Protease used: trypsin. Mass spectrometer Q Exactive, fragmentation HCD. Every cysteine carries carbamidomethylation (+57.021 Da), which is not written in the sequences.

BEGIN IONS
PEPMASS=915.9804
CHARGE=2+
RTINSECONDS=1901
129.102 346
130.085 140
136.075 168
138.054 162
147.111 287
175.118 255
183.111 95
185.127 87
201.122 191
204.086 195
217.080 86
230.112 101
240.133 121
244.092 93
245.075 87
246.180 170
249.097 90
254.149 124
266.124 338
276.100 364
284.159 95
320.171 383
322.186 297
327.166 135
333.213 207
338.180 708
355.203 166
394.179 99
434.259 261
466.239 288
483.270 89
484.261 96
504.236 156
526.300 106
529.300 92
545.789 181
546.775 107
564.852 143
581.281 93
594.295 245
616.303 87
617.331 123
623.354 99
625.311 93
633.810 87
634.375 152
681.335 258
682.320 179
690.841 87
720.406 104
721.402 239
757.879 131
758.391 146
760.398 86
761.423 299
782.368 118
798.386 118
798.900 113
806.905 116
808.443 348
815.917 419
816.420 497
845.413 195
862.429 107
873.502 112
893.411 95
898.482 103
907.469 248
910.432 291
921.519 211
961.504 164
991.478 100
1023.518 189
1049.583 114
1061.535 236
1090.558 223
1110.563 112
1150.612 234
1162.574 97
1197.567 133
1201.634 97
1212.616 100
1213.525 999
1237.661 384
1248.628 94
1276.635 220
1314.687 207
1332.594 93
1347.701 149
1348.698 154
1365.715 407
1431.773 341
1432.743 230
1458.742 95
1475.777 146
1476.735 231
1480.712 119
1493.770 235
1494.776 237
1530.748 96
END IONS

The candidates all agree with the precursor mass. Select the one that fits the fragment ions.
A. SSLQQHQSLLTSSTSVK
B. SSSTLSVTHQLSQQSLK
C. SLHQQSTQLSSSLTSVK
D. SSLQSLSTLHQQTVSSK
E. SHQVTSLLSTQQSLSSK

Select C (SLHQQSTQLSSSLTSVK). Count of matched b and y ions: 6 for A, 1 for B, 24 for C, 1 for D and 2 for E.

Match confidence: 0.99
Peak labels:
m/z 129.102: y1-H2O
m/z 130.085: y1-NH3
m/z 147.111: y1
m/z 183.111: b2-H2O
m/z 201.122: b2
m/z 230.112: internal TQ
m/z 246.180: y2
m/z 266.124: internal HQ
m/z 320.171: b3-H2O
m/z 333.213: y3
m/z 338.180: b3
m/z 394.179: internal HQQ
m/z 434.259: y4
m/z 466.239: b4
m/z 546.775: b10-H2O^2
m/z 594.295: b5
m/z 633.810: b12-H2O^2
m/z 634.375: y6
m/z 681.335: b6
m/z 690.841: b13-NH3^2
m/z 721.402: y7
m/z 782.368: b7
m/z 806.905: y15-H2O^2
m/z 808.443: y8
m/z 815.917: y15^2
m/z 816.420: y15^2 iso1
m/z 893.411: b8-NH3
m/z 907.469: p-NH3^2
m/z 910.432: b8
m/z 921.519: y9
m/z 1023.518: b9
m/z 1049.583: y10
m/z 1110.563: b10
m/z 1150.612: y11
m/z 1197.567: b11
m/z 1237.661: y12
m/z 1347.701: y13-H2O
m/z 1348.698: y13-NH3
m/z 1365.715: y13
m/z 1475.777: y14-H2O
m/z 1476.735: y14-NH3
m/z 1480.712: b14-H2O
m/z 1493.770: y14
m/z 1494.776: y14 iso1